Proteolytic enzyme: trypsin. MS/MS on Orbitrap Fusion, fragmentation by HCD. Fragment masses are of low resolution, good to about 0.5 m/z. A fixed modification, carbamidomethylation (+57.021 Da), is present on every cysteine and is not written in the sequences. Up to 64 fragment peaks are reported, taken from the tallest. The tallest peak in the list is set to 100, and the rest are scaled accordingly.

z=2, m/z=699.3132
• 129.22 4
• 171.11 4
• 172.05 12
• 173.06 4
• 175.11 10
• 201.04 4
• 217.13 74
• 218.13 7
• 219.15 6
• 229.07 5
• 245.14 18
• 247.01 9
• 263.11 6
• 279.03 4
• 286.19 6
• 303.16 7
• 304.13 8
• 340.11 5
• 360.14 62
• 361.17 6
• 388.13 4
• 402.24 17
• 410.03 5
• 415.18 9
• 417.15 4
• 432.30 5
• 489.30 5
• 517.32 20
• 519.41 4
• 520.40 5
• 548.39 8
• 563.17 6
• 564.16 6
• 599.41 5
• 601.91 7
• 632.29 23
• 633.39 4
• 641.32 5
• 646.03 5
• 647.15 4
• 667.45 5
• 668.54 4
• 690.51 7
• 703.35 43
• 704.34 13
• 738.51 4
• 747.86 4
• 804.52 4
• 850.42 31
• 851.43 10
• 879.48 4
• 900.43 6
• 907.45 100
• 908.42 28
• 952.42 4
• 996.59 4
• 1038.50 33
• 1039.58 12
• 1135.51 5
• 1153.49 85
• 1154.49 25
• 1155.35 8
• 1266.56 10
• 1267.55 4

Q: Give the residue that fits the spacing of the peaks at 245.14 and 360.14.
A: A gap of 115.00 fits aspartate (D), residue mass 115.03.

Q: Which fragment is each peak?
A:
| m/z | ion |
|---|---|
| 175.11 | y1 +R |
| 303.16 | y2 +Q |
| 402.24 | y3 +V |
| 517.32 | y4 +D |
| 632.29 | y5 +D |
| 703.35 | y6 +A |
| 850.42 | y7 +F |
| 907.45 | y8 +G |
| 1038.50 | y9 +M |
| 1153.49 | y10 +D |
| 1266.56 | y11 +L |
| 245.14 | b2 +ML |
| 360.14 | b3 +D |
| 548.39 | b5 +MG |
| 286.19 | y2-NH3 |
| 1135.51 | y10-H2O |
| 217.13 | a2 |
| 690.51 | precursor-H2O(2+) |
| 361.17 | b3 13C |
| 633.39 | y5 13C |
| 704.34 | y6 13C |
| 851.43 | y7 13C |
| 908.42 | y8 13C |
| 1039.58 | y9 13C |
| 1154.49 | y10 13C |
| 1267.55 | y11 13C |

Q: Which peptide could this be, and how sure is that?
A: MLDMGFADDVQR
Reliability: 0.99

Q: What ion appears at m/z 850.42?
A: The peak at m/z 850.42 comes from y7, that is, the last 7 residues (FADDVQR), charge 1+.